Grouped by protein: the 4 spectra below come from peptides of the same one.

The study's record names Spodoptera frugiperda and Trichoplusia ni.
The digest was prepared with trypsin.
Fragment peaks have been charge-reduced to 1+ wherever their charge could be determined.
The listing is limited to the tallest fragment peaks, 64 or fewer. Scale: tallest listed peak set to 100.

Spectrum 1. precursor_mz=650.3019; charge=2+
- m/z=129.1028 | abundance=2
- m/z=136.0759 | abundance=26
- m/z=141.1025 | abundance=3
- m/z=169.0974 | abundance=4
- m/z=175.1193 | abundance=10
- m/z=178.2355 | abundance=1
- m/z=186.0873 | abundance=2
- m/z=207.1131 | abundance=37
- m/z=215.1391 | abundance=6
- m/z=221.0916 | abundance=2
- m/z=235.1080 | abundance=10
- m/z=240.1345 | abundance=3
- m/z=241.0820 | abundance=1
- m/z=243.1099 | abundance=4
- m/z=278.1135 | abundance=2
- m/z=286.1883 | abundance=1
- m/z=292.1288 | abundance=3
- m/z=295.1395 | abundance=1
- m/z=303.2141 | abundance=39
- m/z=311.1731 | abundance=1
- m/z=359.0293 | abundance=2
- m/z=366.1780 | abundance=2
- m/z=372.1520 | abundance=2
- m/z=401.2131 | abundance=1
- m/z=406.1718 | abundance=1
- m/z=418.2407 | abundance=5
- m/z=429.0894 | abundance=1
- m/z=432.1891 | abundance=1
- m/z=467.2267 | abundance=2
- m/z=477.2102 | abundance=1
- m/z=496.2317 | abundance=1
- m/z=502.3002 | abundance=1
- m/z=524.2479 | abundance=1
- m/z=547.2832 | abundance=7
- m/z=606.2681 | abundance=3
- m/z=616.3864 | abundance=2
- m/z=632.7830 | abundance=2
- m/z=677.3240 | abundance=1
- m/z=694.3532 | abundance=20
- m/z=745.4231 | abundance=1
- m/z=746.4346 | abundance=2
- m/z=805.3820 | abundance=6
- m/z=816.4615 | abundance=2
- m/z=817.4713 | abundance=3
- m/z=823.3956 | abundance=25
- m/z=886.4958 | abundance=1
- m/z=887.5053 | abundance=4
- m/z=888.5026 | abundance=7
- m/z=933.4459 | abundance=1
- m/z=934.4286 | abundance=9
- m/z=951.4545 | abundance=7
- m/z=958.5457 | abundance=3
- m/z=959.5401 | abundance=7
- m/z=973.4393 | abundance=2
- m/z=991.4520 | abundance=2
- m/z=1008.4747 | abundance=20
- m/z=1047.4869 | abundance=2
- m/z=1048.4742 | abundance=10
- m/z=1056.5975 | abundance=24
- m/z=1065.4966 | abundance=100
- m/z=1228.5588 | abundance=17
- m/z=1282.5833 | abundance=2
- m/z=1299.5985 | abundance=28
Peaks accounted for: 136.0759 Imm-Y, 175.1193 y1, 186.0873 internal GQ, 207.1131 a2, 221.0916 internal YG, 235.1080 b2, 243.1099 internal GGQ, 278.1135 internal YGG, 286.1883 y2-NH3, 292.1288 b3, 303.2141 y2, 372.1520 internal GGQE, 401.2131 y3-NH3, 406.1718 internal YGGQ, 418.2407 y3, 467.2267 y7-H2O^2, 477.2102 b5, 496.2317 y8-NH3^2, 524.2479 y9-H2O^2, 547.2832 y4, 606.2681 y10-NH3^2, 677.3240 y5-NH3, 694.3532 y5, 805.3820 y6-H2O, 823.3956 y6, 933.4459 y7-H2O, 934.4286 y7-NH3, 951.4545 y7, 991.4520 y8-NH3, 1008.4747 y8, 1047.4869 y9-H2O, 1048.4742 y9-NH3, 1065.4966 y9, 1228.5588 y10, 1299.5985 parent
Peptide: AYGGQEFEDKR [very strong, 99%]

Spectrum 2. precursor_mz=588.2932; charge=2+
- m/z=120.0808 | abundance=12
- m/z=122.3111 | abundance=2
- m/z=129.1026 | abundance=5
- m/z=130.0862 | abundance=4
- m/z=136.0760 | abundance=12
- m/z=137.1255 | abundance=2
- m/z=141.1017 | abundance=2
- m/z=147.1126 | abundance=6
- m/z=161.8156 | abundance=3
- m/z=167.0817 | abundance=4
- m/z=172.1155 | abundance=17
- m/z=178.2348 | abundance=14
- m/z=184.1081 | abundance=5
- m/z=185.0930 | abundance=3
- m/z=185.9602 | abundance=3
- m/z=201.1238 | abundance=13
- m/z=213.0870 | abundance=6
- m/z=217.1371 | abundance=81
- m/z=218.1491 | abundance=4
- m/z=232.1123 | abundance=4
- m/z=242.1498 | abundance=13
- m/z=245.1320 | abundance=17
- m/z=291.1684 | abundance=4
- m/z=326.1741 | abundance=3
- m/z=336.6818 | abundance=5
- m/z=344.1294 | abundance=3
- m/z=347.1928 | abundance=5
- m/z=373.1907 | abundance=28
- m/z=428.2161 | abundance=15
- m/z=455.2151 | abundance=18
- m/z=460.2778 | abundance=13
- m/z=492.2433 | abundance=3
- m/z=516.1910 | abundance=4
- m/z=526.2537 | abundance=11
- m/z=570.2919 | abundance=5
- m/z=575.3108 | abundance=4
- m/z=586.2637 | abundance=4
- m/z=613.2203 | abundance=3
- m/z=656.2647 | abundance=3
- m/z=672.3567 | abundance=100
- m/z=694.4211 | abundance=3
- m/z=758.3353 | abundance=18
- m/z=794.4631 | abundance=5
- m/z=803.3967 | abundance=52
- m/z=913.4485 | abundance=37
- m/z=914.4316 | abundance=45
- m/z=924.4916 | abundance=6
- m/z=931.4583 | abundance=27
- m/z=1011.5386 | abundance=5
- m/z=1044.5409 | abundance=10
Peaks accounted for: 129.1026 y1-H2O, 130.0862 y1-NH3, 147.1126 y1, 185.0930 internal PD-CO, 201.1238 y2-NH3, 213.0870 internal PD, 217.1371 a2, 218.1491 y2, 242.1498 internal LQ, 245.1320 b2, 326.1741 internal PDL, 336.6818 y6^2, 344.1294 internal MPD, 347.1928 y3, 373.1907 b3, 455.2151 internal PDLE, 460.2778 y4, 526.2537 internal PDLEA, 672.3567 y6, 803.3967 y7, 913.4485 y8-H2O, 914.4316 y8-NH3, 931.4583 y8, 1044.5409 y9
Peptide: MLQMPDLEAK [very strong, 99%]

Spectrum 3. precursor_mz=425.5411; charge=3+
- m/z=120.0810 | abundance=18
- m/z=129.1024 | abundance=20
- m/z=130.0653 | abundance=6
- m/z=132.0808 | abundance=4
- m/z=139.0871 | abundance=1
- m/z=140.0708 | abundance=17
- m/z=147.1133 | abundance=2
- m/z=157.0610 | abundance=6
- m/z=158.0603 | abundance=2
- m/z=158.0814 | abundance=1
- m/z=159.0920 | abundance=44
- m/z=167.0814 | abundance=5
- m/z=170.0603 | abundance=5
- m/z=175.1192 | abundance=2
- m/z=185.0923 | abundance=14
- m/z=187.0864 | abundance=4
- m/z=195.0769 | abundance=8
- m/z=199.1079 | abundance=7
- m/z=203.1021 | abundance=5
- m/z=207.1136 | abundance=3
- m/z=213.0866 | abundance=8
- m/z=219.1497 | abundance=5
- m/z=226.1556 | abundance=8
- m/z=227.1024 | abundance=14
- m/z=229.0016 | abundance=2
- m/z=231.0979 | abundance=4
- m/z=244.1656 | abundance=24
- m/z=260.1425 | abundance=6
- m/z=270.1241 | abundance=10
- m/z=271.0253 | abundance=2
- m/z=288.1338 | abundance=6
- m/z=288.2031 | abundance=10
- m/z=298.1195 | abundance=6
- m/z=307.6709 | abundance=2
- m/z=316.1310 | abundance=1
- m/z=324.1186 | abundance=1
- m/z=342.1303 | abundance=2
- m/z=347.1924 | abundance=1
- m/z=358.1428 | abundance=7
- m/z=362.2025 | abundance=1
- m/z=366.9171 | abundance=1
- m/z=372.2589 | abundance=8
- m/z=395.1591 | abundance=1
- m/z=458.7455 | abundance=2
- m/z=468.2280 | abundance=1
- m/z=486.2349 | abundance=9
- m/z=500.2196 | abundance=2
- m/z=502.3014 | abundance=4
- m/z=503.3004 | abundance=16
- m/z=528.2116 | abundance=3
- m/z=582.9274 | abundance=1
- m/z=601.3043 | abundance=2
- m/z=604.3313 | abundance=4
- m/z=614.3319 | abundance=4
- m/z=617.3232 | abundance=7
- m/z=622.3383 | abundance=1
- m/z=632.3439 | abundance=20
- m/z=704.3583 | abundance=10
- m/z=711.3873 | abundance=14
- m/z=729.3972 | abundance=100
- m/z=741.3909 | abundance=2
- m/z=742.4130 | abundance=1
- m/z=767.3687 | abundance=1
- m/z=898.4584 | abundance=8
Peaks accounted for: 129.1024 y1-H2O, 147.1133 y1, 159.0920 Imm-W, 199.1079 internal PE-CO, 203.1021 a2, 213.0866 b2-H2O, 226.1556 y2-H2O, 227.1024 internal PE, 231.0979 b2, 244.1656 y2, 260.1425 internal MK, 288.1338 internal EW-CO, 298.1195 internal EW-H2O, 307.6709 y5-H2O^2, 316.1310 internal EW, 342.1303 b3-H2O, 358.1428 internal PEM, 372.2589 y3, 486.2349 internal PEMK, 503.3004 y4, 528.2116 b4-H2O, 614.3319 y5-H2O, 632.3439 y5, 711.3873 y6-H2O, 729.3972 y6
Peptide: ETEWPEMKPK [very strong, 99%]

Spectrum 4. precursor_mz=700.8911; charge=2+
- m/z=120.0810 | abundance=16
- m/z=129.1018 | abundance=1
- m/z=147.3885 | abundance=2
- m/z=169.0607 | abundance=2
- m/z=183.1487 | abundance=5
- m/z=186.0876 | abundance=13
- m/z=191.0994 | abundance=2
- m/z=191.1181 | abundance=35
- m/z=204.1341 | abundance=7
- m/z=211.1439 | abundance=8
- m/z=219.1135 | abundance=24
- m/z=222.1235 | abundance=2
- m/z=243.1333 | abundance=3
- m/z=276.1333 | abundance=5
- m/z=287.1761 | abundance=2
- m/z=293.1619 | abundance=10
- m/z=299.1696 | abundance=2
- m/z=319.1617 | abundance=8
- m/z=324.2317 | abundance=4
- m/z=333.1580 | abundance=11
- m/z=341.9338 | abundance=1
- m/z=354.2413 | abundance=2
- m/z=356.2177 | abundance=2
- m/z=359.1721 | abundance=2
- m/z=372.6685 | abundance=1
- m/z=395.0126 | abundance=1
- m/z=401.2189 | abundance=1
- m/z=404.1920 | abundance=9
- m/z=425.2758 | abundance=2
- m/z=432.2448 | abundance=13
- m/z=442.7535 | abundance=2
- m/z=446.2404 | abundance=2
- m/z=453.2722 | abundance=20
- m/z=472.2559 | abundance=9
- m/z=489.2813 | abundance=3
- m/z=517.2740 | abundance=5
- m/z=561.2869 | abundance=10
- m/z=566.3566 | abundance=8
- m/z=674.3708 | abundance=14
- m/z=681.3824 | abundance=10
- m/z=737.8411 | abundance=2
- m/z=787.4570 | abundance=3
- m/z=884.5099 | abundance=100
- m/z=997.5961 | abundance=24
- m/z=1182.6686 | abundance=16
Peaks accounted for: 120.0810 Imm-F, 129.1018 y1-H2O, 183.1487 internal LP-CO, 186.0876 internal GQ, 191.1181 a2, 204.1341 y2, 211.1439 internal LP, 219.1135 b2, 243.1333 internal LE, 276.1333 b3, 299.1696 internal GQL, 319.1617 y3, 333.1580 internal FGQ, 356.2177 internal ILE, 404.1920 b4, 432.2448 y4, 442.7535 y8^2, 446.2404 internal FGQL, 453.2722 internal PILE, 489.2813 a5, 517.2740 b5, 561.2869 y5, 566.3566 internal PILEI, 674.3708 y6, 681.3824 internal PILEID, 787.4570 y7, 884.5099 y8, 997.5961 y9, 1182.6686 y11
Peptide: AFGQLPILEIDGK [very strong, 99%]

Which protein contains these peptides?
glutathione transferase (LOC113497263, A0A7E5VWQ0, Trichoplusia ni).

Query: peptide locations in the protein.
AYGGQEFEDKR (23-33), ETEWPEMKPK (37-46), AFGQLPILEIDGK (48-60), MLQMPDLEAK (167-176).

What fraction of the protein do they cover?
44 of 205 residues covered (21%).